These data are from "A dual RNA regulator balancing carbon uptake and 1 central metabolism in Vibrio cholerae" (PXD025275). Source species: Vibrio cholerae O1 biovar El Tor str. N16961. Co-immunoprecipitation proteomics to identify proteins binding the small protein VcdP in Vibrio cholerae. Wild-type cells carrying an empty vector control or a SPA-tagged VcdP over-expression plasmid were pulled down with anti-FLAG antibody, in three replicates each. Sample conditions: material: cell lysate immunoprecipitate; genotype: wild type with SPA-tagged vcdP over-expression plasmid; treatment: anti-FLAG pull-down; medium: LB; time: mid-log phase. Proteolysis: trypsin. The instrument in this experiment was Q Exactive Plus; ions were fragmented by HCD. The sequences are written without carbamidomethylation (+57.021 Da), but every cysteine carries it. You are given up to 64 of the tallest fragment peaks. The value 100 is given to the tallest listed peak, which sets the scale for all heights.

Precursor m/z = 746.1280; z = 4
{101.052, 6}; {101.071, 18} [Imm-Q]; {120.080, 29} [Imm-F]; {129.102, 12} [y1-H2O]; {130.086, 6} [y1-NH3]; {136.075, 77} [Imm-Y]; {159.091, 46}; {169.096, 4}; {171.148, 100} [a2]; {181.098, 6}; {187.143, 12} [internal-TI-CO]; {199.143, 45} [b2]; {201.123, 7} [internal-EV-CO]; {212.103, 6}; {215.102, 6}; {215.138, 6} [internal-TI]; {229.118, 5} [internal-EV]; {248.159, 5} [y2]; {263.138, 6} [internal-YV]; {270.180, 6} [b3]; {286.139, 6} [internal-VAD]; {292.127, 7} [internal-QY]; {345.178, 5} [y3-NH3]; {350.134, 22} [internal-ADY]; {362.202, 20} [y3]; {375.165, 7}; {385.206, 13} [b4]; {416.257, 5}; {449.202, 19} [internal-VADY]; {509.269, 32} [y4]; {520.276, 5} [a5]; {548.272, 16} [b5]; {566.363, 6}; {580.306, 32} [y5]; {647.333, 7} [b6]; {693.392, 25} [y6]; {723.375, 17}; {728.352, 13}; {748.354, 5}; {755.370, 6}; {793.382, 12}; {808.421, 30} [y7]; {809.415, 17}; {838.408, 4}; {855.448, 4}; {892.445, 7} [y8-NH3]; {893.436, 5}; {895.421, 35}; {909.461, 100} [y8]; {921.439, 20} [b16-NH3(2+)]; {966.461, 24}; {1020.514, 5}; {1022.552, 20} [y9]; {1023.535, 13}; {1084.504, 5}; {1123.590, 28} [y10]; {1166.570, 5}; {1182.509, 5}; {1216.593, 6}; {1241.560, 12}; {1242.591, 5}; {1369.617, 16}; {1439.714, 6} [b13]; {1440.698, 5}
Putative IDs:
  VVADYVLENAHEVQYQTITDLAFNTK (confidence 99%)
Formula: C134H205N33O44 | Calculated monoisotopic mass: 2980.4818 Da | Intensity explained: 71% | Source protein: Transcriptional regulator, RpiR family (VC_1775, Q9KR68) | Species: Vibrio cholerae | Order taken from the database: L7-V13, Q14-Q16, T25-K26